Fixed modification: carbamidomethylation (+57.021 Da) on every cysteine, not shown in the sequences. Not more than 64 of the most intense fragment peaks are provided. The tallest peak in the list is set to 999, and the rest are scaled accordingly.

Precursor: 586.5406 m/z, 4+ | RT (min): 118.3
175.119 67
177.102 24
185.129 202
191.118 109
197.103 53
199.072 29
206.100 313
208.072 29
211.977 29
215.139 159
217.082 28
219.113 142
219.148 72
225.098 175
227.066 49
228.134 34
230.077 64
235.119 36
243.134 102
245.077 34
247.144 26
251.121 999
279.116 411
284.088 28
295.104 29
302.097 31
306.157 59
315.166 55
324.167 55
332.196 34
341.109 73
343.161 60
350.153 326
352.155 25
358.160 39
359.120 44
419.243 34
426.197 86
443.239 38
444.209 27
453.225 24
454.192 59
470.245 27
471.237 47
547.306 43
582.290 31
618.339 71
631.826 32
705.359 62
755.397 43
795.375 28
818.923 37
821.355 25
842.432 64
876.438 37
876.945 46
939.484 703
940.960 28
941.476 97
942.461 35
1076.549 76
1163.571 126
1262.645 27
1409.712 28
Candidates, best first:
* MFALEDGGIFVSHPSHAQIMR (very strong)
Modified residues: none; Molecular formula: C104H159N29O29S2; Share of listed intensity explained: 83%; Bond coverage: 18 of 20; Protein: Uncharacterized protein (LtaPh_3634500, A0A640KUI5); Measured neutral mass: 2342.133 Da; Order not shown by the fragments: M1-F2
Matched peaks:
175.119 67 y1
177.102 24 ?
185.129 202 AL internal
191.118 109 FA-CO internal
197.103 53 SH-CO internal
199.072 29 ?
206.100 313 ?
208.072 29 ?
211.977 29 ?
215.139 159 LE-CO internal
217.082 28 ED-CO internal
219.113 142 FA internal
219.148 72 FV-CO internal
225.098 175 SH internal
227.066 49 ED-H2O internal
228.134 34 GGI internal
230.077 64 DGG internal
235.119 36 HP internal
243.134 102 LE internal
245.077 34 ED internal
247.144 26 FV internal
251.121 999 a2
279.116 411 b2
284.088 28 EDG-H2O internal
295.104 29 ?
302.097 31 EDG internal
306.157 59 y2
315.166 55 ?
324.167 55 VSH internal
332.196 34 FAL internal
341.109 73 ?
343.161 60 DGGI internal
350.153 326 b3
352.155 25 ?
358.160 39 LED internal
359.120 44 EDGG internal
419.243 34 y3
426.197 86 ?
443.239 38 ?
444.209 27 ?
453.225 24 ?
454.192 59 ?
470.245 27 y8^2
471.237 47 FVSH internal
547.306 43 y4
582.290 31 y10^2
618.339 71 y5
631.826 32 y11^2
705.359 62 y12^2
755.397 43 y6
795.375 28 ?
818.923 37 y15^2
821.355 25 b8
842.432 64 y7
876.438 37 y16^2
876.945 46 y16^2 isotope
939.484 703 y8
940.960 28 y17^2
941.476 97 ?
942.461 35 ?
1076.549 76 y9
1163.571 126 y10
1262.645 27 y11
1409.712 28 y12

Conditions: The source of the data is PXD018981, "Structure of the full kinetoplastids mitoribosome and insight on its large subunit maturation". The study's record names Leishmania tarentolae and Trypanosoma cruzi cruzi. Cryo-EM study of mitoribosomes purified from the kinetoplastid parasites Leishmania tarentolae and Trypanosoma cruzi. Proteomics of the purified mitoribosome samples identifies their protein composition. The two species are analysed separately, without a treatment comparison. Protease used: trypsin. Measurements were performed with Q Exactive as the instrument.